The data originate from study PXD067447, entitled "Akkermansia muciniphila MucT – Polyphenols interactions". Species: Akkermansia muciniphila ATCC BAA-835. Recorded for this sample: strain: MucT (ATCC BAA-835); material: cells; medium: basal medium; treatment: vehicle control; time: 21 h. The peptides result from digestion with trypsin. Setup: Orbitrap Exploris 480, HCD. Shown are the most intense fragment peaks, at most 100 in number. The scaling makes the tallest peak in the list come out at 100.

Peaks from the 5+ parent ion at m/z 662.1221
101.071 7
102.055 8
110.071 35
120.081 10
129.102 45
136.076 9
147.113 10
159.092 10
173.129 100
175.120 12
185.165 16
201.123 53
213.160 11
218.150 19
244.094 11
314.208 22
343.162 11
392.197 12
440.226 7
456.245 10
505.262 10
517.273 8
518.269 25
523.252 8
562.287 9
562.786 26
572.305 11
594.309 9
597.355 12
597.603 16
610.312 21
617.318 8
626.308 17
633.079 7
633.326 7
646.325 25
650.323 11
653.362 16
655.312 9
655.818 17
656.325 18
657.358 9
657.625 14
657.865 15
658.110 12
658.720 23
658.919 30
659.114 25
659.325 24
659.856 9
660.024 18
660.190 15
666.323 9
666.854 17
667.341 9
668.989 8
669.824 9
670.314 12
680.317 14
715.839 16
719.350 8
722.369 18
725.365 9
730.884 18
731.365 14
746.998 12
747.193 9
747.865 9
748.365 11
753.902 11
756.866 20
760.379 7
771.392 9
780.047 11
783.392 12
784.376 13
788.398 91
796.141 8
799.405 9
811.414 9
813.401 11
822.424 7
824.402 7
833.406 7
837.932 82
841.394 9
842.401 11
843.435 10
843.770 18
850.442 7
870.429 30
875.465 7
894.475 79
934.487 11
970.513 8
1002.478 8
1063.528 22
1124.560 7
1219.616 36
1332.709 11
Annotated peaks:
175.120: y1 +R
518.269: y5
646.325: y6 +Q
783.392: y7 +H
392.197: y7^2
680.317: y11^2
715.839: y12^2 +A
784.376: y13^2 +H
523.252: y13^3
841.394: y14^2 +N
666.323: y17^3 +TTI
505.262: b9^2
655.818: b12^2 +EGD
756.866: b14^2 +TT
813.401: b15^2 +I
870.429: b16^2 +N
626.308: b17^3 +H
668.989: b19^3 +AG
780.047: b21^3 +WF
747.865: b14-H2O^2
748.365: b14-NH3^2
658.720: precursor-NH3^5
244.094: GGE internal
101.071: immonium Q
102.055: immonium E
110.071: immonium H
120.081: immonium F
159.092: immonium W
656.325: b12^2+i
658.919: precursor-NH3^5+i
659.114: precursor-NH3^5+2i
Top hit: RGGERWVPAEGDTTINHAGWFWHQGQASR (prob. 0.90)
Mods: none | Formula: C146H208N48O42 | Calculated mass: 3305.5616 Da | Mass error: +3.8 ppm | Bonds covered: 13 of 28 | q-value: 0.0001 | Protein: alpha-L-fucosidase (Amuc_0392, B2UNB9) | Location: 284-312 | Protein's organism: Akkermansia muciniphila | Neutral mass: 3305.574 Da | Order taken from the database: R1-A9, E10-D12, W20-F21, G25-S28